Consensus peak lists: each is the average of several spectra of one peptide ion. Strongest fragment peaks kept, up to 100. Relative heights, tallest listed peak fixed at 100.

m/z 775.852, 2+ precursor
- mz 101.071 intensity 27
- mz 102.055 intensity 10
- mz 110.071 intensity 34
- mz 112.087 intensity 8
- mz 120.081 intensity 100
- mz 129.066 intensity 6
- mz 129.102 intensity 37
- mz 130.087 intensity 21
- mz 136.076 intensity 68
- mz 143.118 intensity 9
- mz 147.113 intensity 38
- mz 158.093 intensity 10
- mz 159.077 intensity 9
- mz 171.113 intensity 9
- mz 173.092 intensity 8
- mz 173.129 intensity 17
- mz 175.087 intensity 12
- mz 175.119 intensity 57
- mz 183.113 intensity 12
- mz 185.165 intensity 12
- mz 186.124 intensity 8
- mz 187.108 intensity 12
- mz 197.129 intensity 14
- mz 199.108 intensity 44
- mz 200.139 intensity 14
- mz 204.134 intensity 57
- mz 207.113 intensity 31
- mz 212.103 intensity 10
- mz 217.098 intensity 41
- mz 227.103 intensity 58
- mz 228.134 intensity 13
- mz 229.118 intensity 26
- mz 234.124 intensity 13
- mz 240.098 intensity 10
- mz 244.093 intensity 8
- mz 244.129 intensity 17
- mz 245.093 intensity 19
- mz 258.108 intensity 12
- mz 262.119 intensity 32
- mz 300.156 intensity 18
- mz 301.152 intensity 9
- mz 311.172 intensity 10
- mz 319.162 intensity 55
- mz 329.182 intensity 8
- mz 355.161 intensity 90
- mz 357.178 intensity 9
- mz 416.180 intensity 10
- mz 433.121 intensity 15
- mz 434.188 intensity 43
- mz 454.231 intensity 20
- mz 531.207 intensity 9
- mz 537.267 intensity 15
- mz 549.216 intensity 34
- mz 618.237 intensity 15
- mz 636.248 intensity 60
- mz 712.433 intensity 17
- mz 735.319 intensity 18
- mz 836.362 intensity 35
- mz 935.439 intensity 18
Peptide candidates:
  FNPEQVTVSN[Deamidated]DN[Deamidated]GK (very strong)
Mods: deamidation on N10 and deamidation on N12; Elemental formula: C65H99N17O27; Monoisotopic mass: 1549.6896 Da; Explained intensity: 68%; Backbone bonds with an ion: 10 of 13; Protein: Nicotinate phosphoribosyltransferase (pncB, P18133); Protein's organism: Escherichia coli; Order not fixed by the main ion series: F1-N2, P3-Q5
Peak annotations: 147.113 is y1 | 204.134 is y2 | 319.162 is y3 | 434.188 is y4 | 549.216 is y5 | 636.248 is y6 | 735.319 is y7 | 836.362 is y8 | 935.439 is y9 | 262.119 is b2 | 129.102 is y1-H2O | 130.087 is y1-NH3 | 186.124 is y2-H2O | 187.108 is y2-NH3 | 301.152 is y3-H2O | 416.180 is y4-H2O | 531.207 is y5-H2O | 618.237 is y6-H2O | 245.093 is b2-NH3 | 234.124 is a2 | 199.108 is int(PE-CO) | 200.139 is int(QV-CO) | 212.103 is int(NP) | 227.103 is int(PE) | 228.134 is int(QV) | 240.098 is int(EQ-H2O) | 258.108 is int(EQ) | 311.172 is int(QVT-H2O) | 329.182 is int(QVT) | 355.161 is int(PEQ) | 357.178 is int(EQV) | 433.121 is int(SN[Deamidated]DN[Deamidated]) | 454.231 is int(PEQV) | 101.071 is imm(Q) | 102.055 is imm(E) | 120.081 is imm(F)

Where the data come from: Species of origin: Escherichia coli. Precursor fragmentation: HCD.